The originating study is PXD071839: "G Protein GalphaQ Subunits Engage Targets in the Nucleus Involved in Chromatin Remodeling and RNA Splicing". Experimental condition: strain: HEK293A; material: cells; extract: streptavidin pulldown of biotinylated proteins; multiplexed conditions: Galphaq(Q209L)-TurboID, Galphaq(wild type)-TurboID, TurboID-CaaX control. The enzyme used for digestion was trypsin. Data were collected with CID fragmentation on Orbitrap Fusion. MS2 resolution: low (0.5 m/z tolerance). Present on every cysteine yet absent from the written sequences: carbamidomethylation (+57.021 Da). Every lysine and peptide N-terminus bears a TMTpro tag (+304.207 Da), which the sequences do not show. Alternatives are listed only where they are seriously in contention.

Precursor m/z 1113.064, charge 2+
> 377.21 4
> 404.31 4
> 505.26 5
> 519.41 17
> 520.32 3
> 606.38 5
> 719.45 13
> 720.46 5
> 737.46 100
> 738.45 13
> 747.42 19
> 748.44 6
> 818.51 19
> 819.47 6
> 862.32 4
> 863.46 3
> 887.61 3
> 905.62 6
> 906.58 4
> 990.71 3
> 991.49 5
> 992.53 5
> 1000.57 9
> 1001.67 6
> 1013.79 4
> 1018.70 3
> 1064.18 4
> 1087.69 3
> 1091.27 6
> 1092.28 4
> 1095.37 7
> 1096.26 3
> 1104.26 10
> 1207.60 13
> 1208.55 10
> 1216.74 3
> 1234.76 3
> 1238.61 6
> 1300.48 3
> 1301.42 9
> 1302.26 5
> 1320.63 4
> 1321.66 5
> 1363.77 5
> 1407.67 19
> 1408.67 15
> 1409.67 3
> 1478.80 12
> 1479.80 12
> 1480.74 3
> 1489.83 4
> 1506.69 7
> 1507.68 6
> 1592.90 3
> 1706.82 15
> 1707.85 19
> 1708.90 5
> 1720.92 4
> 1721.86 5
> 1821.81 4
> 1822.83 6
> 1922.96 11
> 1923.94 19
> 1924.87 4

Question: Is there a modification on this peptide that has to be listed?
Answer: Modifications to report: none.

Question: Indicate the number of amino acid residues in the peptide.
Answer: 17 residues long.

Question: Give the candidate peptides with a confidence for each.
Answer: {"VDSLVSLSEEDLESDQR": 0.99}

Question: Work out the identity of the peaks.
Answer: 818.51 [b5], 1407.67 [y12], 1707.85 [y15 iso1], 747.42 [y6], 519.41 [b2], 1408.67 [y12 iso1], 1706.82 [y15], 719.45 [b4], 1207.60 [y10], 1478.80 [b11], 1479.80 [b11 iso1], 1922.96 [b15], 1208.55 [y10 iso1], 1104.26 [p-18(2+)], 1000.57 [b7-18], 1506.69 [y13], 1507.68 [y13 iso1], 905.62 [b6], 748.44 [y6 iso1], 819.47 [b5 iso1], 606.38 [b3], 505.26 [y4], 991.49 [y8], 1363.77 [b10], 720.46 [b4 iso1], 1721.86 [b13 iso1], 1821.81 [y16], 1720.92 [b13], 1320.63 [y11], 862.32 [y7], 404.31 [b1], 906.58 [b6 iso1], 887.61 [b6-18], 1234.76 [b9], 1018.70 [b7], 520.32 [b2 iso1], 1087.69 [b8-18], 990.71 [a7], 1216.74 [b9-18], 863.46 [y7 iso1]

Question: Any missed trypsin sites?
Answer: Zero missed sites.

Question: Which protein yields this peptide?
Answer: A-kinase anchor protein 13 (AKAP13, Q12802), residues 1640 to 1656.

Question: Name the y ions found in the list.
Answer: y4, y6, y7, y8, y10, y11, y12, y13, y15 and y16.

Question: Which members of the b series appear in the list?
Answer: b1, b2, b3, b4, b5, b6, b7, b9, b10, b11, b13 and b15.